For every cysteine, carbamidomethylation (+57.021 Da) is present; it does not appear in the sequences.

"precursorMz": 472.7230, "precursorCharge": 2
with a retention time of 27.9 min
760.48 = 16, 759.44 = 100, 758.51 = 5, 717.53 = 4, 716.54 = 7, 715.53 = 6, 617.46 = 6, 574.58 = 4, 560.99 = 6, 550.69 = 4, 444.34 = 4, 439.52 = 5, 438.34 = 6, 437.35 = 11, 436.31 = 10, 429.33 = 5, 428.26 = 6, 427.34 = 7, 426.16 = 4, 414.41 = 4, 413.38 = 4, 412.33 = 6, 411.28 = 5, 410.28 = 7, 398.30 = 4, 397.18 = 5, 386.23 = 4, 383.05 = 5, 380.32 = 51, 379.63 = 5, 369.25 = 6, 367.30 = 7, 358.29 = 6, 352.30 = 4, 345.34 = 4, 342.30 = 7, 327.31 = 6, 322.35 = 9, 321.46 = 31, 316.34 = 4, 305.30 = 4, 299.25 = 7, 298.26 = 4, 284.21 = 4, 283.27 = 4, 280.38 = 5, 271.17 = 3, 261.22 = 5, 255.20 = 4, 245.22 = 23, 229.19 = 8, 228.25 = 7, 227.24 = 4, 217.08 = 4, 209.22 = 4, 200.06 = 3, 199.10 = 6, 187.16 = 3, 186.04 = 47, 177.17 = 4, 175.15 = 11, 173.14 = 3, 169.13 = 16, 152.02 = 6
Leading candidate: GQPCWYK(+6)
Confidence in the match: 95%
Mods: a heavy SILAC label on K7
Molecular formula: C37[13C]6H59N11O11S
Mass error: -0.3 ppm
Explained intensity: 42%
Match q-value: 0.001
Precursor neutral mass: 943.431 Da
Order not fixed by the main ion series: G1-Q2, C4-W5, Y6-K7
Fragment ions:
760.48 = 16 (y5 isotope), 759.44 = 100 (y5), 758.51 = 5 (?), 717.53 = 4 (?), 716.54 = 7 (?), 715.53 = 6 (?), 617.46 = 6 (?), 574.58 = 4 (?), 560.99 = 6 (?), 550.69 = 4 (?), 444.34 = 4 (?), 439.52 = 5 (?), 438.34 = 6 (?), 437.35 = 11 (?), 436.31 = 10 (?), 429.33 = 5 (?), 428.26 = 6 (?), 427.34 = 7 (?), 426.16 = 4 (b4-NH3), 414.41 = 4 (?), 413.38 = 4 (?), 412.33 = 6 (?), 411.28 = 5 (?), 410.28 = 7 (?), 398.30 = 4 (?), 397.18 = 5 (?), 386.23 = 4 (?), 383.05 = 5 (?), 380.32 = 51 (y5++), 379.63 = 5 (?), 369.25 = 6 (?), 367.30 = 7 (?), 358.29 = 6 (?), 352.30 = 4 (?), 345.34 = 4 (?), 342.30 = 7 (?), 327.31 = 6 (?), 322.35 = 9 (?), 321.46 = 31 (?), 316.34 = 4 (y2), 305.30 = 4 (?), 299.25 = 7 (?), 298.26 = 4 (?), 284.21 = 4 (?), 283.27 = 4 (b3), 280.38 = 5 (?), 271.17 = 3 (?), 261.22 = 5 (?), 255.20 = 4 (a3), 245.22 = 23 (?), 229.19 = 8 (?), 228.25 = 7 (?), 227.24 = 4 (?), 217.08 = 4 (?), 209.22 = 4 (?), 200.06 = 3 (?), 199.10 = 6 (?), 187.16 = 3 (?), 186.04 = 47 (b2), 177.17 = 4 (?), 175.15 = 11 (?), 173.14 = 3 (?), 169.13 = 16 (b2-NH3), 152.02 = 6 (?)

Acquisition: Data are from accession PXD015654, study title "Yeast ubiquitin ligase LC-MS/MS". organism=Saccharomyces cerevisiae. Sample conditions: material: cells; medium: synthetic complete medium (SILAC light/heavy); time: early logarithmic phase. Digestion: trypsin. Note that the data were acquired on LTQ Orbitrap Velos with CID fragmentation. The fragment scans are low resolution (about ±0.5 m/z).